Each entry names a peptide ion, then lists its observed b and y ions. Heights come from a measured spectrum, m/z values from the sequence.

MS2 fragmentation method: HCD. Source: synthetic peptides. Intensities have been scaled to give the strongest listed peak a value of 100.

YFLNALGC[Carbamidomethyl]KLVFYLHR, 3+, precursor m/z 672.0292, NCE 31
> 175.119 ... 43.07 y1
> 311.139 ... 71.39 b2
> 312.178 ... 14.58 y2
> 368.200 ... 7.14 y5²⁺
> 538.324 ... 5.25 y8²⁺
> 588.325 ... 29.81 y4
> 609.303 ... 8.56 b5
> 618.340 ... 8.22 y9²⁺
> 640.347 ... 4.38 b11²⁺
> 646.850 ... 23.38 y10²⁺
> 703.392 ... 21.51 y11²⁺
> 735.394 ... 81.25 y5
> 738.911 ... 32.40 y12²⁺
> 795.932 ... 60.06 y13²⁺
> 834.462 ... 50.39 y6
> 852.474 ... 100.00 y14²⁺
> 926.009 ... 23.43 y15²⁺
> 947.546 ... 33.45 y7
> 1075.641 ... 12.62 y8
> 1235.672 ... 5.40 y9
> 1292.693 ... 17.04 y10
> 1405.777 ... 5.17 y11

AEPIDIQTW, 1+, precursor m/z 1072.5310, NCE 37
> 201.087 ... 100.00 b2
> 205.097 ... 98.14 y1
> 298.140 ... 68.65 b3
> 306.145 ... 66.55 y2
> 434.203 ... 6.34 y3
> 526.251 ... 28.83 b5
> 639.335 ... 12.90 b6
> 767.393 ... 1.79 b7
> 872.451 ... 1.17 y7

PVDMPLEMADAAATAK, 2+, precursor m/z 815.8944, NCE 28
> 147.113 ... 13.12 y1
> 197.128 ... 32.20 b2
> 218.150 ... 7.60 y2
> 312.155 ... 93.99 b3
> 319.198 ... 4.80 y3
> 443.196 ... 36.67 b4
> 532.309 ... 8.08 y6
> 594.800 ... 18.85 y12²⁺
> 647.336 ... 10.91 y7
> 653.333 ... 5.95 b6
> 660.320 ... 9.01 y13²⁺
> 718.373 ... 11.97 y8
> 849.413 ... 19.89 y9
> 978.456 ... 14.28 y10
> 1091.540 ... 12.87 y11
> 1188.593 ... 100.00 y12
> 1319.633 ... 11.46 y13
> 1434.660 ... 31.35 y14

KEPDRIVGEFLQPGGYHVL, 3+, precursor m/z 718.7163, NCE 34
> 132.102 ... 25.17 y1
> 231.170 ... 10.82 y2
> 258.145 ... 17.98 b2
> 368.229 ... 36.76 y3
> 371.698 ... 26.80 y7²⁺
> 512.775 ... 21.28 b9²⁺
> 531.293 ... 6.34 y4
> 586.309 ... 31.52 b10²⁺
> 588.314 ... 10.43 y5
> 626.326 ... 6.69 b5
> 642.851 ... 20.12 b11²⁺
> 645.336 ... 16.65 y6
> 706.880 ... 18.41 b12²⁺
> 739.410 ... 8.44 b6
> 742.388 ... 100.00 y7
> 812.428 ... 6.68 b15²⁺
> 838.478 ... 5.49 b7
> 893.960 ... 4.99 b16²⁺
> 949.002 ... 16.79 y17²⁺
> 1013.523 ... 6.94 y18²⁺
> 1024.542 ... 18.69 b9
> 1171.611 ... 14.80 b10
> 1284.695 ... 14.07 b11
> 1412.753 ... 5.17 b12

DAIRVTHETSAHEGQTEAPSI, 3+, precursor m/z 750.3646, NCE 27
> 132.102 ... 3.14 y1
> 219.134 ... 8.64 y2
> 316.187 ... 59.23 y3
> 387.224 ... 7.46 y4
> 724.350 ... 4.97 b13²⁺
> 816.890 ... 8.02 b15²⁺
> 867.414 ... 4.23 b16²⁺
> 931.935 ... 35.86 b17²⁺
> 967.454 ... 100.00 b18²⁺
> 1059.496 ... 4.62 b20²⁺

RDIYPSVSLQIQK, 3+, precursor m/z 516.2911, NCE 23
> 147.113 ... 6.63 y1
> 275.171 ... 3.03 y2
> 315.203 ... 2.86 y5²⁺
> 323.171 ... 5.76 b5²⁺
> 358.719 ... 6.35 y6²⁺
> 366.687 ... 5.36 b6²⁺
> 385.219 ... 5.49 b3
> 388.255 ... 4.34 y3
> 408.253 ... 3.62 y7²⁺
> 416.222 ... 0.95 b7²⁺
> 459.738 ... 6.16 b8²⁺
> 500.295 ... 15.44 y9²⁺
> 516.280 ... 100.00 b9²⁺
> 548.283 ... 31.18 b4
> 580.309 ... 2.45 b10²⁺
> 629.398 ... 10.66 y5
> 636.851 ... 2.36 b11²⁺
> 645.336 ... 0.96 b5
> 716.430 ... 43.46 y6
> 732.367 ... 18.20 b6
> 815.499 ... 7.34 y7
> 831.436 ... 7.86 b7
> 902.531 ... 4.26 y8
> 918.468 ... 2.93 b8
> 999.583 ... 1.48 y9
> 1159.611 ... 1.09 b10

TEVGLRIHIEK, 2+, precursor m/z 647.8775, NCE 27
> 147.113 ... 25.12 y1
> 231.098 ... 38.26 b2
> 276.155 ... 42.94 y2
> 330.166 ... 6.83 b3
> 387.187 ... 2.72 b4
> 389.239 ... 26.29 y3
> 453.761 ... 34.03 b8²⁺
> 483.298 ... 7.64 y8²⁺
> 500.271 ... 1.51 b5
> 510.303 ... 20.25 b9²⁺
> 526.298 ... 10.44 y4
> 532.832 ... 67.09 y9²⁺
> 574.825 ... 100.00 b10²⁺
> 597.354 ... 8.05 y10²⁺
> 639.382 ... 61.62 y5
> 656.373 ... 8.06 b6
> 769.457 ... 11.06 b7
> 795.484 ... 5.92 y6
> 906.516 ... 44.78 b8
> 908.568 ... 2.99 y7
> 965.589 ... 23.08 y8
> 1019.600 ... 55.37 b9
> 1064.657 ... 19.69 y9
> 1148.642 ... 26.61 b10